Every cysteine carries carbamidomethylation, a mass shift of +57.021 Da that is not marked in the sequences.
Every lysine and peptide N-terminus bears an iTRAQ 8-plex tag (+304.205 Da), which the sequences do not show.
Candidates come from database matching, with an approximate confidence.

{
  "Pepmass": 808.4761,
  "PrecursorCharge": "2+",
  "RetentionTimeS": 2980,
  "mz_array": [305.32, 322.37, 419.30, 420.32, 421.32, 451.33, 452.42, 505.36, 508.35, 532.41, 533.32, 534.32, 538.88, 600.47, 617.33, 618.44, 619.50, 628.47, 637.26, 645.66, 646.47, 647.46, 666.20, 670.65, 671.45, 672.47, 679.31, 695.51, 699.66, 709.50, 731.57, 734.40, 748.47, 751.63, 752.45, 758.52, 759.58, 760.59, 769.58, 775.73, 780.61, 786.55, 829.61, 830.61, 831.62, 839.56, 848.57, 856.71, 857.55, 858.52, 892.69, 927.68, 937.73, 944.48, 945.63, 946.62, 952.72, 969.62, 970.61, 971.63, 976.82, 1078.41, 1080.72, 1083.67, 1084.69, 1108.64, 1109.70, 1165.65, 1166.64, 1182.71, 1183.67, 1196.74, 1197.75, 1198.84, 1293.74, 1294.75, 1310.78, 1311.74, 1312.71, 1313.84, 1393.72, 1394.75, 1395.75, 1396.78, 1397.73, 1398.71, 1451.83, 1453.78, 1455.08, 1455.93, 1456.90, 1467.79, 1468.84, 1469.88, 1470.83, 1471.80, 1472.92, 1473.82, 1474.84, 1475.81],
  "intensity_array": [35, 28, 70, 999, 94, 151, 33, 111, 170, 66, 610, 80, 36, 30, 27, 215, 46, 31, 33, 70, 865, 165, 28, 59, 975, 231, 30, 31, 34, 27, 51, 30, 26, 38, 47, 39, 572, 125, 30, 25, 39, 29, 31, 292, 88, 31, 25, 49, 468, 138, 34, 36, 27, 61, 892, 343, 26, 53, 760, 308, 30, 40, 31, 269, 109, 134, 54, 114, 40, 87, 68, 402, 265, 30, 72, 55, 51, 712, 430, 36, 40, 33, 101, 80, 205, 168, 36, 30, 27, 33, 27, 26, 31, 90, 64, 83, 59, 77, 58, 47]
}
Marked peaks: y1 451.33, y2 508.35, y3 671.45, y4 786.55, y5 857.55, y6 970.61, y7 1083.67, y8 1196.74, b1 420.32, b2 533.32, b3 646.47, b4 759.58, b5 830.61, b6 945.63, b7 1108.64, b8 1165.65, y5-18 839.56, b3-18 628.47, b6-18 927.68, a2 505.36, a3 618.44, a4 731.57, a7 1080.72, b1 13C 421.32, y1 13C 452.42, b2 13C 534.32, b3 13C 647.46, y3 13C 672.47, b4 13C 760.59, b5 13C 831.62, y5 13C 858.52, b6 13C 946.62, y6 13C 971.63, y7 13C 1084.69, b7 13C 1109.70, b8 13C 1166.64, y8 13C 1197.75
Suggested sequence: DLILADYGK - almost certain, 99%
Matched intensity: 71%
Protein match: Pre-mRNA-processing-splicing factor 8 (Prpf8, G3V6H2)
Position in protein: 1985-1993
Precursor neutral mass: 1614.938 Da
Order not fixed by the main ion series: none

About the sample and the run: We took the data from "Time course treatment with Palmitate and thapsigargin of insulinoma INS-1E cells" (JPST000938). The sample is from Rattus rattus. Proteins digested, iTRAQ 8-plex labelled, pooled, fractionated by liquid chromatography (fractions each run separately), analysed by LC-MS/MS on LTQ Orbitrap Velos. The sample: material: INS-1E insulinoma cells; strain: INS-1E. The proteins had been digested by trypsin. These are CID spectra acquired on LTQ Orbitrap Velos. The fragment scans are low resolution (about ±0.5 m/z).